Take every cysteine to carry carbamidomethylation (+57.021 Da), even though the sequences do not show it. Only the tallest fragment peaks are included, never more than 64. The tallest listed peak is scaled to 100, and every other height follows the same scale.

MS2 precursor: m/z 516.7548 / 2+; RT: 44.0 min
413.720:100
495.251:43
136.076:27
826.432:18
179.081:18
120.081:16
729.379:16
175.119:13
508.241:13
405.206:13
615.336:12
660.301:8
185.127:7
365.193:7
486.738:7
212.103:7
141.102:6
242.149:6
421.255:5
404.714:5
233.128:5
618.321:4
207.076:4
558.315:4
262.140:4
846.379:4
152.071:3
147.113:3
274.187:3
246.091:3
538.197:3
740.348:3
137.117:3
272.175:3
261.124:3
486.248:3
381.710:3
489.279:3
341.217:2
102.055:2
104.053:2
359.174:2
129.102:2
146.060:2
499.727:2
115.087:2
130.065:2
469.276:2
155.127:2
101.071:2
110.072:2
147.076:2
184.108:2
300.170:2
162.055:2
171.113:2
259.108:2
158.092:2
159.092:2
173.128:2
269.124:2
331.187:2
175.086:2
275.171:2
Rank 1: (carb)-YPNGHFVR (0.99)
Modifications: carbamylation on the N-terminus; Molecular formula: C47H65N15O12; Monoisotopic mass: 1031.4937 Da; Explained intensity: 61%; Stretches of unproven order: none
Ion assignments: 110.07 immonium H, 120.08 immonium F, 136.08 immonium Y, 158.09 y1-NH3, 175.12 y1, 179.08 a1, 184.11 internal-PN-CO, 207.08 b1, 212.10 internal-PN, 269.12 internal-PNG, 274.19 y2, 365.19 y6++, 405.21 y7-NH3++, 413.72 y7++, 421.26 y3, 508.24 precursor-NH3++, 558.32 y4, 615.34 y5, 729.38 y6, 826.43 y7

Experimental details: The analysed material came from Homo sapiens. Sample details: material: cells; strain: 143B.TK- and its rho0 derivative (mixed); method: SILAC labelling, Q Exactive; silac mix: rho0 cells versus parental 143B.TK- cells. How were the ions fragmented? By HCD.